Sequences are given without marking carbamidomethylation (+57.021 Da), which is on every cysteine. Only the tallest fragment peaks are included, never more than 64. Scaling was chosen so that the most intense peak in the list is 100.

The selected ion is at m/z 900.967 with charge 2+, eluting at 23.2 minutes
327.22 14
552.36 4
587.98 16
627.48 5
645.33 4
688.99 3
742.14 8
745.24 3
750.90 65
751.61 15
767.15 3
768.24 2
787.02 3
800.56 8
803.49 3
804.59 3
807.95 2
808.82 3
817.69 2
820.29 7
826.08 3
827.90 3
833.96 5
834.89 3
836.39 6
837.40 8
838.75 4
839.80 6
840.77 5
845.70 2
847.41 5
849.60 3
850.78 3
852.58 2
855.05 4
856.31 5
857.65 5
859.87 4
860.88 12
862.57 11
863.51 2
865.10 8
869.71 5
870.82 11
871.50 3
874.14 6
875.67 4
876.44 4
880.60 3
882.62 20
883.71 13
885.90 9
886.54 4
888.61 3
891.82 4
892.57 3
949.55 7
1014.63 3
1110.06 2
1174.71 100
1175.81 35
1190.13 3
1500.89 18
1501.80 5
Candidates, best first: {"NSVPNDPKSPFVTSGVR": "90%"}
Mods: none
Bonds covered: 5 of 16
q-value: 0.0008
Precursor neutral mass: 1799.919 Da
Order not fixed by the main ion series: N1-S2, P4-D6, P7-K8, P10-R17
Matched peaks:
862.57,y8
949.55,y9
1174.71,y11
587.98,y11^2
1500.89,y14
750.90,y14^2
800.56,y15^2
627.48,b6
852.58,b8
742.14,y14-H2O^2
863.51,y8 13C
1175.81,y11 13C
1501.80,y14 13C

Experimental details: For digestion, trypsin was used. Acquired on LTQ Orbitrap Elite with CID. Expect fragment mass errors of up to 0.5 m/z.